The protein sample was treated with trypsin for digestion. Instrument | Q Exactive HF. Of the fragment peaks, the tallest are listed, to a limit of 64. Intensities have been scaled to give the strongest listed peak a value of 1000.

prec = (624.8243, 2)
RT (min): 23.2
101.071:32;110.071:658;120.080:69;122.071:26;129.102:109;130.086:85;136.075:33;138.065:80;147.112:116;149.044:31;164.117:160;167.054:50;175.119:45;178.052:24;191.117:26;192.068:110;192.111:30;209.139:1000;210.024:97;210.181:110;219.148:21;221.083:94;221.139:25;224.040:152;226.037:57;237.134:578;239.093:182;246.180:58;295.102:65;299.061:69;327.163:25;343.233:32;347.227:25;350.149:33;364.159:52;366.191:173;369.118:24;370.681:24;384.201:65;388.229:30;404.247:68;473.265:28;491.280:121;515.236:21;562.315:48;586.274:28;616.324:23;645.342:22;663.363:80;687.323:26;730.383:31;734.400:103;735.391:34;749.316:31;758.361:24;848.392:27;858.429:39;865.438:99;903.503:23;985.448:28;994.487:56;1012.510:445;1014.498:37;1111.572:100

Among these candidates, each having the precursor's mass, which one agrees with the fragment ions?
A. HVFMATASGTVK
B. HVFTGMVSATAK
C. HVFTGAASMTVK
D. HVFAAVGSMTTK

A
b and y ions matched: 17 for A, 6 for B, 8 for C and 6 for D.

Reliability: secure
Ions assigned:
110.071	imm(H)
120.080	imm(F)
129.102	y1-H2O
130.086	y1-NH3
147.112	y1
209.139	a2
237.134	b2
246.180	y2
347.227	y3
350.149	internal FMA
366.191	b3-H2O
370.681	b7-H2O++
384.201	b3
404.247	y4
473.265	y5-H2O
491.280	y5
515.236	b4
562.315	y6
586.274	b5
663.363	y7
687.323	b6
734.400	y8
758.361	b7
865.438	y9
985.448	b10-H2O
1012.510	y10
1111.572	y11